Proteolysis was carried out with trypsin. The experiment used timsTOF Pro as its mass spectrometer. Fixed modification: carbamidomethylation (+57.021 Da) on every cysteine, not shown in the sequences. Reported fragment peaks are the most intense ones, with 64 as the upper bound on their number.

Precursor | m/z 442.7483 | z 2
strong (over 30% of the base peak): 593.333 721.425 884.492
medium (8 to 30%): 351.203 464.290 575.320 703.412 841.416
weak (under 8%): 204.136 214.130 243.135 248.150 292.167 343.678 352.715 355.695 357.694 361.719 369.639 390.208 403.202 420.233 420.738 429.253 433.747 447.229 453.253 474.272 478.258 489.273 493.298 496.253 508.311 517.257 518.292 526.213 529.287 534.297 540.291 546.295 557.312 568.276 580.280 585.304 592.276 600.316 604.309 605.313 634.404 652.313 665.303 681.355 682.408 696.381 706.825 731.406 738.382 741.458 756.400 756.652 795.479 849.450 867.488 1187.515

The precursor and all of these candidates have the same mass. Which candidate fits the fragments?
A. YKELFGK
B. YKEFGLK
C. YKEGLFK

YKELFGK, candidate A. Per candidate, the matched b and y ions number 9 for A, 6 for B and 5 for C.

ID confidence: confident, 99%
Ions assigned:
204.136  y(2)
351.203  y(3)
464.290  y(4)
593.333  y(5)
721.425  y(6)
292.167  b(2)
534.297  b(4)
681.355  b(5)
738.382  b(6)
575.320  y(5)-H2O
703.412  y(6)-H2O
403.202  b(3)-H2O
517.257  b(4)-NH3
433.747  p-H2O 2+
884.492  p
243.135  internal-EL
447.229  internal-ELFG